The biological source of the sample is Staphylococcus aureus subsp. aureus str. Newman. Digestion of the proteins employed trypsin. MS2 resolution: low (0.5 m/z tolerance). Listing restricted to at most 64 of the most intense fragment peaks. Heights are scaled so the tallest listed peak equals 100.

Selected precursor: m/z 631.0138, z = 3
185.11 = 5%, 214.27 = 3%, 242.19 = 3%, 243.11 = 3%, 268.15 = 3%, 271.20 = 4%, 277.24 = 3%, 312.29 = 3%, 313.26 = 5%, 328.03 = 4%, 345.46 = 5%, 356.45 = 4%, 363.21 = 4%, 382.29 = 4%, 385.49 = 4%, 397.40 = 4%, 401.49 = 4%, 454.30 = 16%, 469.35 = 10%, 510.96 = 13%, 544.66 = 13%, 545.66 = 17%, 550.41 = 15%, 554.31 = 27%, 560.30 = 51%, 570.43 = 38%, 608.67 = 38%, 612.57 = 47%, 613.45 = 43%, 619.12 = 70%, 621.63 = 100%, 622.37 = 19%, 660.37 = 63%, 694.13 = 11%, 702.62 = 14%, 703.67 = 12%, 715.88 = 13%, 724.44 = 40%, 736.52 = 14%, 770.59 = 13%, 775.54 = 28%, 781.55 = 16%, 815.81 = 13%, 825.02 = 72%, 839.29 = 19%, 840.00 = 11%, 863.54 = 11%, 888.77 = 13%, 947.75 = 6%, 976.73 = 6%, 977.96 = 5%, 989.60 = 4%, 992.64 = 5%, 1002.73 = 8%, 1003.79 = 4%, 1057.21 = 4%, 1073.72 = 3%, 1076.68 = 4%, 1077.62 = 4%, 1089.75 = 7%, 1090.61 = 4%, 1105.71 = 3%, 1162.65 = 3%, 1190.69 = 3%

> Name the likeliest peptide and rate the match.
1) EISNQSLVIHSITGINR(+10) 0.99

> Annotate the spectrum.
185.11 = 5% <y1>, 214.27 = 3% <unassigned>, 242.19 = 3% <unassigned>, 243.11 = 3% <unassigned>, 268.15 = 3% <unassigned>, 271.20 = 4% <unassigned>, 277.24 = 3% <unassigned>, 312.29 = 3% <b3-18>, 313.26 = 5% <unassigned>, 328.03 = 4% <unassigned>, 345.46 = 5% <unassigned>, 356.45 = 4% <unassigned>, 363.21 = 4% <unassigned>, 382.29 = 4% <unassigned>, 385.49 = 4% <unassigned>, 397.40 = 4% <unassigned>, 401.49 = 4% <unassigned>, 454.30 = 16% <y8^2>, 469.35 = 10% <y4>, 510.96 = 13% <y9^2>, 544.66 = 13% <unassigned>, 545.66 = 17% <unassigned>, 550.41 = 15% <y15^3>, 554.31 = 27% <b5-18>, 560.30 = 51% <y10^2>, 570.43 = 38% <y5>, 608.67 = 38% <unassigned>, 612.57 = 47% <unassigned>, 613.45 = 43% <unassigned>, 619.12 = 70% <unassigned>, 621.63 = 100% <unassigned>, 622.37 = 19% <unassigned>, 660.37 = 63% <y12^2>, 694.13 = 11% <unassigned>, 702.62 = 14% <unassigned>, 703.67 = 12% <unassigned>, 715.88 = 13% <y13-17^2 or y13-18^2>, 724.44 = 40% <y13^2>, 736.52 = 14% <unassigned>, 770.59 = 13% <y7>, 775.54 = 28% <unassigned>, 781.55 = 16% <y14^2>, 815.81 = 13% <unassigned>, 825.02 = 72% <y15^2>, 839.29 = 19% <unassigned>, 840.00 = 11% <unassigned>, 863.54 = 11% <unassigned>, 888.77 = 13% <unassigned>, 947.75 = 6% <unassigned>, 976.73 = 6% <unassigned>, 977.96 = 5% <unassigned>, 989.60 = 4% <unassigned>, 992.64 = 5% <unassigned>, 1002.73 = 8% <unassigned>, 1003.79 = 4% <unassigned>, 1057.21 = 4% <unassigned>, 1073.72 = 3% <unassigned>, 1076.68 = 4% <unassigned>, 1077.62 = 4% <unassigned>, 1089.75 = 7% <unassigned>, 1090.61 = 4% <unassigned>, 1105.71 = 3% <unassigned>, 1162.65 = 3% <unassigned>, 1190.69 = 3% <b11-18>

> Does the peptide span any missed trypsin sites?
None were missed.

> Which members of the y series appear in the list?
y1, y4, y5, y7, y8, y9, y10, y12, y13, y14 and y15.

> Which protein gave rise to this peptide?
Uncharacterized protein (NWMN_0575, A0A0H3K6J3), residues 383 to 399.

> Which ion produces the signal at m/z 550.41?
m/z 550.41 is identified as y15^3, representing the last 15 residues (SNQSLVIHSITGINR), charge 3+.